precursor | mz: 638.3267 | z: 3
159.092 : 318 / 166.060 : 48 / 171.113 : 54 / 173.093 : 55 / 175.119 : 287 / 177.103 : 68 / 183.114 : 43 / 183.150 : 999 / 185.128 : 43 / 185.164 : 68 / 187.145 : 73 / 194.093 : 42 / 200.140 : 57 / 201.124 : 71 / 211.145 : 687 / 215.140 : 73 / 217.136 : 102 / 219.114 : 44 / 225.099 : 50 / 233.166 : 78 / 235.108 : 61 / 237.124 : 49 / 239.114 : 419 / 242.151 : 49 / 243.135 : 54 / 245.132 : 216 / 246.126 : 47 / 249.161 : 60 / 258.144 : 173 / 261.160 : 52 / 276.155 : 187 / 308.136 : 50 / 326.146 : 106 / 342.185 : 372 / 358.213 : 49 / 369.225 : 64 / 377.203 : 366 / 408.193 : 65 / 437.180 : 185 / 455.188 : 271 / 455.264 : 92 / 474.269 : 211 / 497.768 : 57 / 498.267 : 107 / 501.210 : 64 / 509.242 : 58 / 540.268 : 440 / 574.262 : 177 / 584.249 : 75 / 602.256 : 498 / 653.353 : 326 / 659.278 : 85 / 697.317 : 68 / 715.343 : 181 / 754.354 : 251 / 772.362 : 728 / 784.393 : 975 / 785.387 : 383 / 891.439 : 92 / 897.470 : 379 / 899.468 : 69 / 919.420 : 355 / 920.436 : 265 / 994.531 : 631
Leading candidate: THSEFIGFPIMLYTEK (confidence 90%)
Calculated monoisotopic mass: 1911.9441 Da | Matched intensity: 77% | Bonds covered: 13 of 15 | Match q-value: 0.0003 | Observed mass: 1911.958 Da
Peak annotations:
* 171.11 = internal-IG
* 183.15 = internal-PI-CO
* 211.15 = internal-PI
* 217.14 = internal-IM-CO
* 225.10 = internal-HS
* 233.17 = internal-FI-CO
* 239.11 = b2+
* 245.13 = internal-IM
* 258.14 = y2-H2O+
* 261.16 = internal-FI
* 276.16 = y2+
* 308.14 = b3-H2O+
* 326.15 = b3+
* 342.19 = internal-PIM
* 358.21 = internal-FPI
* 377.20 = y3+
* 408.19 = internal-MLY
* 437.18 = b4-H2O+
* 455.19 = b4+
* 497.77 = y8++
* 501.21 = internal-HSEF
* 509.24 = internal-MLYT
* 540.27 = y4+
* 574.26 = a5+
* 584.25 = b5-H2O+
* 602.26 = b5+
* 653.35 = y5+
* 715.34 = b6+
* 754.35 = b7-H2O+
* 772.36 = b7+
* 784.39 = y6+
* 891.44 = a8+
* 897.47 = y7+
* 919.42 = b8+
* 994.53 = y8+

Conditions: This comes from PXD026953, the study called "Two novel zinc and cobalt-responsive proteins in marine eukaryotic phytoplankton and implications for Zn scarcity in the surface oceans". Experimental condition: organism: Thalassiosira pseudonana; strain: CCMP1335; material: whole cells; treatment: cobalt added (no zinc); time: log phase; medium: EDTA-buffered trace metal seawater medium. Digested with trypsin. Instrument = Q Exactive.